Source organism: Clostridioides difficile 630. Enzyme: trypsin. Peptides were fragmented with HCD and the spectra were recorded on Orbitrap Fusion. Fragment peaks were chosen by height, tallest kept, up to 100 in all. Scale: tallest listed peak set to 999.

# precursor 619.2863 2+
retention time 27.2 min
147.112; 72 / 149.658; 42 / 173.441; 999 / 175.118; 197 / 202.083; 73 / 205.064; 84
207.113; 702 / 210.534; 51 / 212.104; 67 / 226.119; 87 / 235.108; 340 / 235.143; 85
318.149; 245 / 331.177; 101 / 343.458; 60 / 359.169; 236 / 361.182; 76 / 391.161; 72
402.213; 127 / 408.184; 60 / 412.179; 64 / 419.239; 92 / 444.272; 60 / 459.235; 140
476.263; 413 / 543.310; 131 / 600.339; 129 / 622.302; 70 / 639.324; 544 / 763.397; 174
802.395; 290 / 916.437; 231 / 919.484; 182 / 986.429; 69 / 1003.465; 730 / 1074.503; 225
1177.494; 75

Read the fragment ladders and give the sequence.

Precursor neutral mass is 1236.558 Da (m/z 619.2863, charge state 2+).

For the y series, read from the C-terminus and start from water plus a proton (19.018):
y1 175.118: +156.100 = R
y3 419.239: +244.121 = possibly F + P, or L/I + M
y4 476.263: +57.024 = G
y5 639.324: +163.061 = Y
y6 802.395: +163.071 = Y
y7 916.437: +114.042 = N
y8 1003.465: +87.028 = S
y9 1074.503: +71.038 = A
Interval from the last y ion to the full peptide (MH+): 163.06 = Y

That gives YASNYYG(244.121 Da)R; these steps do not settle the rest.

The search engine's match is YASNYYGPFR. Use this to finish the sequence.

244.121 Da is PF, whose residues add up to 244.121.
Peptide mass: 1236.556 Da (calculated).

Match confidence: 99%
Assigned peaks: 175.118 is y1+, 419.239 is y3+, 476.263 is y4+, 639.324 is y5+, 802.395 is y6+, 916.437 is y7+, 1003.465 is y8+, 1074.503 is y9+, 235.108 is b2+, 402.213 is y3-NH3+, 459.235 is y4-NH3+, 622.302 is y5-NH3+, 986.429 is y8-NH3+, 207.113 is a2+, 202.083 is int. SN